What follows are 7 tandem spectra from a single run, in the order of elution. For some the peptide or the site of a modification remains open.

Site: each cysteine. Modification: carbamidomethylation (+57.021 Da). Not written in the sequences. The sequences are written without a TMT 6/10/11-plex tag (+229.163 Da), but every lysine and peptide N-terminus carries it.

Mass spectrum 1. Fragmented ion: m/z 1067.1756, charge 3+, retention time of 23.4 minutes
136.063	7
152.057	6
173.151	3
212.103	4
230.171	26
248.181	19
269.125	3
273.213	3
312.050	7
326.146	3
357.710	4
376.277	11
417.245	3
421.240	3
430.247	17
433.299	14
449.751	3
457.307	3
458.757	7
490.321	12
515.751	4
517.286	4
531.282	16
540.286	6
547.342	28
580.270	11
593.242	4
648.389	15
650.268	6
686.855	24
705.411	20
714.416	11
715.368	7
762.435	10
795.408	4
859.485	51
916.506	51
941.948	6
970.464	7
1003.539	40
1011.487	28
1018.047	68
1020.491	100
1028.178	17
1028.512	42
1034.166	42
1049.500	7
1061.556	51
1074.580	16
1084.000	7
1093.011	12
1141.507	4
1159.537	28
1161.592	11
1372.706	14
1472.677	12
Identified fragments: 376.277 (y1) | 433.299 (y2) | 490.321 (y3) | 547.342 (y4) | 648.389 (y5) | 705.411 (y6) | 762.435 (y7) | 859.485 (y8) | 430.247 (y8^2) | 916.506 (y9) | 458.757 (y9^2) | 1003.539 (y10) | 1074.580 (y11) | 1372.706 (y15) | 686.855 (y15^2) | 715.368 (y16^2) | 1020.491 (y26^2) | 457.307 (b2) | 515.751 (b7^2) | 1159.537 (b8) | 580.270 (b8^2) | 421.240 (y8-H2O^2) | 449.751 (y9-H2O^2) | 1011.487 (y26-H2O^2) | 714.416 (b5-H3PO4) | 357.710 (b5-H3PO4^2) | 1061.556 (b8-H3PO4) | 531.282 (b8-H3PO4^2) | 941.948 (b21-H3PO4^2) | 970.464 (b22-H3PO4^2) | 1049.500 (b24-H3PO4^2) | 1093.011 (b25-H3PO4^2) | 273.213 (a1) | 212.103 (internal-PGG) | 269.125 (internal-PGGG) | 326.146 (internal-PGGGG) | 230.171 (cleaved tag)
Peptide: ARTSS(+79.97)FAEPGGGGGGGGGGPGGSASGPGGTGGGK isolated at M+1
Confidence in the match: tentative
Other contenders: ARTS(+79.97)SFAEPGGGGGGGGGGPGGSASGPGGTGGGK isolated at M+1 (tentative); ART(+79.97)SSFAEPGGGGGGGGGGPGGSASGPGGTGGGK isolated at M+1 (speculative)
The site of the modification is ambiguous.
Precursor neutral mass: 3198.505 Da (M+1 peak)

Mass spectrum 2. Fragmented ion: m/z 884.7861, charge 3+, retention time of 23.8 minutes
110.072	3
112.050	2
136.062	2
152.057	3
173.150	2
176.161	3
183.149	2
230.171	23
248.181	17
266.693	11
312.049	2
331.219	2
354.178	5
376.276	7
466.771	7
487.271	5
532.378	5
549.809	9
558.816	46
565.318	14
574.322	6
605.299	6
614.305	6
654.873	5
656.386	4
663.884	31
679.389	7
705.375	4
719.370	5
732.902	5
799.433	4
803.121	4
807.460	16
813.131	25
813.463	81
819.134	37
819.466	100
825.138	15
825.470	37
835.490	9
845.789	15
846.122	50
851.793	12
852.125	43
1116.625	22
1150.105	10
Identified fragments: 376.276 (y1) | 532.378 (y2) | 266.693 (y2^2) | 835.490 (y5) | 466.771 (y6^2) | 1116.625 (y8) | 558.816 (y8^2) | 663.884 (y10^2) | 331.219 (b1) | 549.809 (y8-H2O^2) | 654.873 (y10-H2O^2) | 487.271 (b3-H3PO4) | 614.305 (b7-H3PO4^2) | 719.370 (b9-H3PO4^2) | 851.793 (precursor-H3PO4^3) | 230.171 (cleaved tag) | 852.125 (precursor-H3PO4^3 isotope)
Peptide: TS(+79.97)SKESS(+79.97)PIPSPTSDRK isolated at M+1
Confidence in the match: speculative
Other contenders: TSS(+79.97)KESS(+79.97)PIPSPTSDRK isolated at M+1 (speculative); TSSKES(+79.97)S(+79.97)PIPSPTSDRK isolated at M+1 (speculative); TS(+79.97)SKES(+79.97)SPIPSPTSDRK isolated at M+1 (speculative)
The site of the modification is ambiguous.
Precursor neutral mass: 2651.336 Da (M+1 peak)

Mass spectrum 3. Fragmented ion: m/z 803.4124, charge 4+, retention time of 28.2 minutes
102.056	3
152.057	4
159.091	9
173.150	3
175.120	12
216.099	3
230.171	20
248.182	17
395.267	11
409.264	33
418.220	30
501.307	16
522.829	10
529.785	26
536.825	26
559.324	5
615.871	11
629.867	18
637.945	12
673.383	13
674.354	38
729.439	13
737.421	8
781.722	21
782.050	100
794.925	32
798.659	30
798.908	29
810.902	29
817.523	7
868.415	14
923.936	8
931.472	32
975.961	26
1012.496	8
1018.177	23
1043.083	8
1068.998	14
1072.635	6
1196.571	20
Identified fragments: 175.120 (y1) | 418.220 (y3) | 674.354 (y10^2) | 810.902 (y13^2) | 868.415 (y14^2) | 975.961 (y16^2) | 1068.998 (y17^2) | 1196.571 (y20^2) | 817.523 (b3) | 409.264 (b3^2) | 501.307 (b5^2) | 1072.635 (b6) | 536.825 (b6^2) | 629.867 (b7^2) | 673.383 (b8^2) | 794.925 (b10^2) | 931.472 (b13^2) | 923.936 (y15-NH3^2) | 798.659 (precursor-NH3^4) | 216.099 (internal-SQ) | 102.056 (imm. E) | 159.091 (imm. W) | 230.171 (cleaved tag) | 798.908 (precursor-NH3^4 isotope)
Peptide: KTEPSAWSQDTGDANTNGKDWGR isolated at M+2
Confidence in the match: good
Monoisotopic mass: 3207.6154 Da; Backbone bonds with an ion: 10 of 22; Precursor neutral mass: 3209.620 Da (M+2 peak); Stretches of unproven order: K1-E3, P4-S5, T11-D13, A14-D20, W21-G22

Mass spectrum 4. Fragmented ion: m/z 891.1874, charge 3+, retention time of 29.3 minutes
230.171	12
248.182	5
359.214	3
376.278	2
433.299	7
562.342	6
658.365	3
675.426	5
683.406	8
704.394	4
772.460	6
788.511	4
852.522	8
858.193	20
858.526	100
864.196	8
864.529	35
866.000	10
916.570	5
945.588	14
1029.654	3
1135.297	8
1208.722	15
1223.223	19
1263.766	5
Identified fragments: 376.278 (y1) | 433.299 (y2) | 562.342 (y3) | 675.426 (y4) | 788.511 (y5) | 916.570 (y6) | 1029.654 (y7) | 1263.766 (y9) | 945.588 (y13^2) | 359.214 (b1) | 704.394 (b8^2) | 683.406 (b4-H3PO4) | 772.460 (b10-H3PO4^2) | 858.193 (precursor-H3PO4^3) | 230.171 (cleaved tag) | 858.526 (precursor-H3PO4^3 isotope)
Peptide: EVRS(+79.97)PTKAPHLQLIEGK isolated at M+1
Confidence in the match: good
Monoisotopic mass: 2669.5238 Da; Backbone bonds with an ion: 10 of 16; Precursor neutral mass: 2670.540 Da (M+1 peak); Stretches of unproven order: V2-S4, P5-A8, P9-H10

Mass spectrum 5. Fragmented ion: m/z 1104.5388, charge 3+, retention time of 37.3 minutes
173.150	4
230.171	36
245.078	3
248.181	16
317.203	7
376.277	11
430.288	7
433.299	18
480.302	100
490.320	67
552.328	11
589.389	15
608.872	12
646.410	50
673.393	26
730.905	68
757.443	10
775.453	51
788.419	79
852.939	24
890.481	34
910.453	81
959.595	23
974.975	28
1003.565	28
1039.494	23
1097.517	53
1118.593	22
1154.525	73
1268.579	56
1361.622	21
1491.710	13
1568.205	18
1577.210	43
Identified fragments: 376.277 (y1) | 433.299 (y2) | 490.320 (y3) | 589.389 (y4) | 646.410 (y5) | 775.453 (y6) | 890.481 (y7) | 1003.565 (y8) | 1118.593 (y9) | 1491.710 (y12) | 317.203 (b1) | 430.288 (b2) | 959.595 (b5) | 480.302 (b5^2) | 552.328 (b7^2) | 608.872 (b8^2) | 673.393 (b9^2) | 730.905 (b10^2) | 788.419 (b11^2) | 852.939 (b12^2) | 910.453 (b13^2) | 974.975 (b14^2) | 1039.494 (b15^2) | 1154.525 (b17^2) | 1268.579 (b19^2) | 1361.622 (b21^2) | 757.443 (y6-H2O) | 245.078 (internal-ED) | 230.171 (cleaved tag)
Peptide: SLGKDGSLEDDEDEEDDLDEGVGGK isolated at M+1
Confidence in the match: firm
Monoisotopic mass: 3309.5828 Da; Backbone bonds with an ion: 21 of 24; Precursor neutral mass: 3310.595 Da (M+1 peak); Stretches of unproven order: G3-D5, G6-S7

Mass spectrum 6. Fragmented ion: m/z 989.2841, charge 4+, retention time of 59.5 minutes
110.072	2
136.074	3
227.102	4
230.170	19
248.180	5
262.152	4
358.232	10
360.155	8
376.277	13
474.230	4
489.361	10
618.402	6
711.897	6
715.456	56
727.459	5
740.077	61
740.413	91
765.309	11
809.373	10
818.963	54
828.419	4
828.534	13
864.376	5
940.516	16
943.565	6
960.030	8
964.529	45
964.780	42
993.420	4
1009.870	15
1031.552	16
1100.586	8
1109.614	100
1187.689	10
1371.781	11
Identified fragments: 376.277 (y1) | 489.361 (y2) | 618.402 (y3) | 715.456 (y4) | 358.232 (y4^2) | 828.534 (y5) | 943.565 (y6) | 1187.689 (y8) | 1371.781 (y10) | 818.963 (y13^2) | 765.309 (b4) | 864.376 (b5) | 993.420 (b6) | 1109.614 (b13-H3PO4^2) | 227.102 (internal-PE) | 360.155 (internal-PFD) | 230.170 (cleaved tag)
Peptide: EMCDVEQVLSKKT(+79.97)PPAPSPFDLPELK isolated at M+2
Confidence in the match: tentative
Other contenders: EMCDVEQVLS(+79.97)KKTPPAPSPFDLPELK isolated at M+2 (speculative)
The site of the modification is ambiguous.
Precursor neutral mass: 3953.107 Da (M+2 peak)

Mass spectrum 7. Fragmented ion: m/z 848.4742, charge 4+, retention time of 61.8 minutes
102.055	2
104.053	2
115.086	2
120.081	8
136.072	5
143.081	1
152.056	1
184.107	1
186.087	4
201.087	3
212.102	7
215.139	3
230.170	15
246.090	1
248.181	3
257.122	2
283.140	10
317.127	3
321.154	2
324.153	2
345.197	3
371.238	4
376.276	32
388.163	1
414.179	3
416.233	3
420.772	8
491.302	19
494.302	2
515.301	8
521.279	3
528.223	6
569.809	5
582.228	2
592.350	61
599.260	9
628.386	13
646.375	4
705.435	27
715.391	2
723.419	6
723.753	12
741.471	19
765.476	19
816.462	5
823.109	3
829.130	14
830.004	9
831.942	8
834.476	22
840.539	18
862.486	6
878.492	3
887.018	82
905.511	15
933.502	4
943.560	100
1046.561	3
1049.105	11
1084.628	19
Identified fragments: 376.276 (y1) | 491.302 (y2) | 592.350 (y3) | 705.435 (y4) | 834.476 (y5) | 905.511 (y6) | 345.197 (b1) | 416.233 (b2) | 515.301 (b3) | 628.386 (b4) | 741.471 (b5) | 840.539 (b6) | 765.476 (b10^2) | 887.018 (b12^2) | 943.560 (b13^2) | 1049.105 (b15^2) | 1084.628 (b16^2) | 816.462 (y5-H2O) | 115.086 (internal-AA-CO) | 143.081 (internal-AA) | 184.107 (internal-PN-CO) | 186.087 (internal-AN) | 201.087 (internal-AE) | 212.102 (internal-PN) | 215.139 (internal-IT) | 246.090 (internal-MN) | 257.122 (internal-NAA) | 283.140 (internal-PNA) | 317.127 (internal-NAM) | 388.163 (internal-AMNA) | 414.179 (internal-PNAM) | 528.223 (internal-PNAMN) | 599.260 (internal-PNAMNA) | 715.391 (internal-NKQD) | 102.055 (imm. E) | 104.053 (imm. M) | 120.081 (imm. F) | 230.170 (cleaved tag)
Peptide: DAVLLVFANKQDLPNAMNAAEITDK isolated at M+2
Confidence in the match: good
Other contenders: DAVLLVFANKQDLPNAMN(+0.98)AAEITDK isolated at M+1 (speculative)
A deamidated peptide is hard to tell from a heavier isotope of the unmodified one.
Monoisotopic mass: 3387.8681 Da; Backbone bonds with an ion: 17 of 24; Precursor neutral mass: 3389.868 Da (M+2 peak); Stretches of unproven order: F7-K10, Q11-D12, P14-N15, M17-A19

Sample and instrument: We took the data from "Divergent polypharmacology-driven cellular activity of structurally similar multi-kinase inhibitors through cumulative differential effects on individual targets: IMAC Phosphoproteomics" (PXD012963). The sample was taken from Homo sapiens. The study compares two structurally related multi-kinase inhibitors, foretinib and cabozantinib, in lung cancer cells to explain their different anticancer activity. This dataset holds IMAC phosphoproteomics of H1155 cells treated with either drug or DMSO in duplicate, with all six samples combined in one TMT 6-plex pool and split into fractions. Experimental condition: strain: NCI-H1155; material: cells; health: lung cancer cell line; dose: 1 µM; time: 3 h; extract: IMAC phosphopeptide enrichment; tmt channels: DMSO vehicle, foretinib, cabozantinib (duplicates each). Proteins were subjected to digestion with trypsin. The instrument in this experiment was Q Exactive.